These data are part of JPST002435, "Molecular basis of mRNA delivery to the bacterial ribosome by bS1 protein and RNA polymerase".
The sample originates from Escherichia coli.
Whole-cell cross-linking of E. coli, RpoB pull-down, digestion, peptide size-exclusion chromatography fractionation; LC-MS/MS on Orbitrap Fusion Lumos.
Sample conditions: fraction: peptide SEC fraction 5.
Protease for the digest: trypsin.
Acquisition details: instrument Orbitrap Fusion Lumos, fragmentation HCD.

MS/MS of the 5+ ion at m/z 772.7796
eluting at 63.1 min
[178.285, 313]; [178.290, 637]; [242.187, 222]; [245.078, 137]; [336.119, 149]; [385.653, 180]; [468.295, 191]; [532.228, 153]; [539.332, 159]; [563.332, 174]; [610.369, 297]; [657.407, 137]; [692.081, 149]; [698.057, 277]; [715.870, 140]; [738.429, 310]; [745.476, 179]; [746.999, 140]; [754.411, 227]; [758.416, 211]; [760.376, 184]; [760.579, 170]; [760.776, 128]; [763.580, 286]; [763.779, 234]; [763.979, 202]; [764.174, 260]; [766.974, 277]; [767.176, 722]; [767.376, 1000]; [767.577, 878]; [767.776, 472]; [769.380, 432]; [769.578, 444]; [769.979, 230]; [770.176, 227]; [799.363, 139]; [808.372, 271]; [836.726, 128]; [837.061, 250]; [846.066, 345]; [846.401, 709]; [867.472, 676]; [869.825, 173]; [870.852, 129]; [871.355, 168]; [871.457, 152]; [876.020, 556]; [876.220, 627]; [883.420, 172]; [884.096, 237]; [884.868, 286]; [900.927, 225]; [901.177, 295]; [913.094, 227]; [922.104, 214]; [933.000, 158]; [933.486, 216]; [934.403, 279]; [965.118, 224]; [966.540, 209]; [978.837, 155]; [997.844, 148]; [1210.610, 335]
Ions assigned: 242.19 = y2-H2O, 336.12 = b6-H2O++, 385.65 = b7-H2O++, 468.30 = y4, 532.23 = b10-H2O++, 539.33 = y5, 610.37 = y6, 738.43 = y7, 754.41 = y14++, 846.40 = b22+++, 867.47 = y8, 884.10 = b23+++, 966.54 = y9, 1210.61 = y11
Proposed peptide: MSM(ox)GHEVVGHWFN(-nh3)EEVKENLALLDEVEQAAHALK
Estimated confidence: very low
Alternatives: M(ox)SMGHEVVGHWFNEEVKEN(-nh3)LALLDEVEQAAHALK [very low]; M(ox)SMGHEVVGHWFN(-nh3)EEVKENLALLDEVEQAAHALK [very low]
The fragments leave the site open.